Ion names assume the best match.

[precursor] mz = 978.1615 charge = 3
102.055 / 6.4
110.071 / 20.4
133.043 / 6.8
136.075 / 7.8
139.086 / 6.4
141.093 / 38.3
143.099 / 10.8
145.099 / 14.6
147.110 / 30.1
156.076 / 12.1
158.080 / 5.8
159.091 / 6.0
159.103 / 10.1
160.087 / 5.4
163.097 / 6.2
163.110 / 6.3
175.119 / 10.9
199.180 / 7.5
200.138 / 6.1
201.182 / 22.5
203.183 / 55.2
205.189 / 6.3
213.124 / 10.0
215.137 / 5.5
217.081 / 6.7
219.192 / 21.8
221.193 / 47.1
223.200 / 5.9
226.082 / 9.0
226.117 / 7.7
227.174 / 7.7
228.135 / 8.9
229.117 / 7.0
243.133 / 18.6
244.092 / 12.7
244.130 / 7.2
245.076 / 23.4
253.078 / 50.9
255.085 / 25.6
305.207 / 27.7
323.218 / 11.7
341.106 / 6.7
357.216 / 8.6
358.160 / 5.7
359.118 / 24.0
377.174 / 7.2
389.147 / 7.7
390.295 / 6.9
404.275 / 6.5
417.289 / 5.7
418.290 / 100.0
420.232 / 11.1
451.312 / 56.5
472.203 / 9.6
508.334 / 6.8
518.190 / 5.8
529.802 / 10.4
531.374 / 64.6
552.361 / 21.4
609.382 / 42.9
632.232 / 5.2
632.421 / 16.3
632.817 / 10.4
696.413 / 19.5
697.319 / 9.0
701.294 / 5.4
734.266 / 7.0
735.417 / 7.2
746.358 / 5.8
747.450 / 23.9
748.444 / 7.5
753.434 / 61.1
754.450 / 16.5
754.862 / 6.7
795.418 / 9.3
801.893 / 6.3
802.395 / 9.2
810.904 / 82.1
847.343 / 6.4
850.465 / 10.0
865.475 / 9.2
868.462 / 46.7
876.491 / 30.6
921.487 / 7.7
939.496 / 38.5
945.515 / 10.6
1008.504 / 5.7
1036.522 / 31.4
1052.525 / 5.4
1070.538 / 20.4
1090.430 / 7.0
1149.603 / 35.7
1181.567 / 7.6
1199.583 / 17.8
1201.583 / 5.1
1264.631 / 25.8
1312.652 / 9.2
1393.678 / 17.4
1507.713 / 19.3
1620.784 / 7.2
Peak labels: 451.312 -> y1 +K[iTRAQ8plex]; 552.361 -> y2 +T; 609.382 -> y3 +G; 696.413 -> y4 +S; 753.434 -> y5 +G; 868.462 -> y6 +D; 939.496 -> y7 +A; 1070.538 -> y8 +M; 1199.583 -> y9 +E; 1312.652 -> y10 +L; 418.290 -> b1 +[iTRAQ8plex]-I; 531.374 -> b2 +I; 632.421 -> b3 +T; 747.450 -> b4 +D; 876.491 -> b5 +E; 1036.522 -> b6 +C[Carbamidomethyl]; 1149.603 -> b7 +L; 1264.631 -> b8 +D; 1393.678 -> b9 +Q[Deamidated]; 1507.713 -> b10 +N; 1620.784 -> b11 +L; 735.417 -> y5-H2O; 921.487 -> y7-H2O; 1052.525 -> y8-H2O; 1181.567 -> y9-H2O; 390.295 -> a1; 199.180 -> int LL-CO; 215.137 -> int IT; 217.081 -> int TD; 227.174 -> int LL; 229.117 -> int LD; 243.133 -> int LE; 244.092 -> int Q[Deamidated]N; 245.076 -> int DE; 358.160 -> int LDQ[Deamidated]; 359.118 -> int DQ[Deamidated]N; 389.147 -> int C[Carbamidomethyl]LD; 472.203 -> int LDQ[Deamidated]N; 518.190 -> int DEC[Carbamidomethyl]L; 102.055 -> Imm-E; 133.043 -> Imm-C(cam)
Possible identities: {"[iTRAQ8plex]-IITDEC[Carbamidomethyl]LDQ[Deamidated]NLLEMADGSGTK[iTRAQ8plex]": 0.75, "[iTRAQ8plex]-IITDEC[Carbamidomethyl]LDQN[Deamidated]LLEMADGSGTK[iTRAQ8plex]": 0.20}
Taxon: Penaeus vannamei
Precursor neutral mass: 2931.463 Da

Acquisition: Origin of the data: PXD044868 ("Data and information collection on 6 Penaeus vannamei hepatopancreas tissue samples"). Sampled organism(s): Penaeus vannamei. Sample conditions: material: hepatopancreas; treatment: white spot syndrome virus infection; time: 12 h post infection. The sample was digested using trypsin. The instrument used was Q Exactive HF.